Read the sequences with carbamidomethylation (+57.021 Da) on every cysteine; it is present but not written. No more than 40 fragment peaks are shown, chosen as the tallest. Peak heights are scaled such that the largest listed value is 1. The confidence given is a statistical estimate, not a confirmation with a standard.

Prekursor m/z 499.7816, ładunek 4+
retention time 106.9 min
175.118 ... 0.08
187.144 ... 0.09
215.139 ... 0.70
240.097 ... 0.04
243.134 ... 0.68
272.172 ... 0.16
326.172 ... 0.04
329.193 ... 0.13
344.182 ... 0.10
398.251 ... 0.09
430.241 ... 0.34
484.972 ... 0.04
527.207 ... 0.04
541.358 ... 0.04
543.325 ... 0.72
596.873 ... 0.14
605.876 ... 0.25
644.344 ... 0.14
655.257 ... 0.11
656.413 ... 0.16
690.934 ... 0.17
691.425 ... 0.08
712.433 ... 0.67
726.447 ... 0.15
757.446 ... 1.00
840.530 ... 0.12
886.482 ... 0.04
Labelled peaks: y1 = 175.12, y6 = 712.43, y7 = 840.53, y9 2+ = 541.36, y10 2+ = 605.88, y12 2+ = 690.93, y13 2+ = 726.45, y10-H2O 2+ = 596.87, b2-NH3 = 240.10, b5-H2O = 527.21, b7-H2O = 655.26, internal PEV = 326.17
Rank 1: QQCGAAGIELKKPEVLVR, probable, 90%
Mods: only the fixed ones
Elemental formula: C86H150N26O26S
Mass error: +1.9 ppm
Matched intensity: 29%
Bonds covered: 7 of 17
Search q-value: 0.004
Source protein: tRNA sulfurtransferase (thiI, Q88CY4)
Observed mass: 1995.097 Da
Residues the ladder does not order: Q1-A5, G7-I8, L10-K11, P13-V17

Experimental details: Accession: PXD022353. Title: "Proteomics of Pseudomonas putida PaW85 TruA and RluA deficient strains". Organism(s): Pseudomonas putida KT2440. Conditions of this sample: strain: PaW85 (KT2440 isogenic); material: whole cells; genotype: truA deletion; medium: M9 glucose + casamino acids; time: mid-log phase. The digest was prepared with trypsin. Data were collected on LTQ Orbitrap XL.